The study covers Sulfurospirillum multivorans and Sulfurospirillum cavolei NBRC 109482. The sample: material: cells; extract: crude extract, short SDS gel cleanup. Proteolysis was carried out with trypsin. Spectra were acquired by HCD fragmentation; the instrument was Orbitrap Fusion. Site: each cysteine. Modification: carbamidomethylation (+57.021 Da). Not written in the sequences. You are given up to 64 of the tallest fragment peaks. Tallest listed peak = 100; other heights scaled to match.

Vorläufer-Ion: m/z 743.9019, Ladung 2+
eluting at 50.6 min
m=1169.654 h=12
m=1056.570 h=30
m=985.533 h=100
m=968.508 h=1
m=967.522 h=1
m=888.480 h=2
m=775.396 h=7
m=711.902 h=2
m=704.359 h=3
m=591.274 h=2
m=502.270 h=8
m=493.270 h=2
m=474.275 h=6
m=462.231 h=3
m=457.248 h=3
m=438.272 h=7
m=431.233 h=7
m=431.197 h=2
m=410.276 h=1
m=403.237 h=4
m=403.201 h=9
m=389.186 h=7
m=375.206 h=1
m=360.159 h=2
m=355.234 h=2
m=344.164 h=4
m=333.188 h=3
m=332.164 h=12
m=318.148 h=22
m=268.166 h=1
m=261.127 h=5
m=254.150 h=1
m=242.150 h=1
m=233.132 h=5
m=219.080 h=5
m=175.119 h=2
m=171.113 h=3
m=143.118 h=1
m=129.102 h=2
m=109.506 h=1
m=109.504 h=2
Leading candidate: VAM[Oxidation]IAPIALEEGTR
Probability: 99%
Modified residues: oxidation on M3 | Elemental formula: C64H111N17O21S | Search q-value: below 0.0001 | Taxon: Sulfurospirillum multivorans
Peak annotations: 985.533: y9 | 1056.570: y10 | 318.148: b3 | 332.164: internal AM[Oxidation]I | 1169.654: y11 | 403.201: internal AM[Oxidation]IA | 502.270: b5 | 431.233: b4 | 438.272: b5-CH4SO | 775.396: y7 | 474.275: a5 | 219.080: internal AM[Oxidation] | 233.132: internal M[Oxidation]I-CO | 261.127: internal M[Oxidation]I | 403.237: a4 | 171.113: b2 | 333.188: y3 | 704.359: y6 | 462.231: y4 | 591.274: y5 | 888.480: y8 | 493.270: y9^2 | 711.902: precursor-CH4SO^2 | 175.119: y1 | 968.508: y9-NH3 | 254.150: b3-CH4SO | 967.522: y9-H2O | 143.118: a2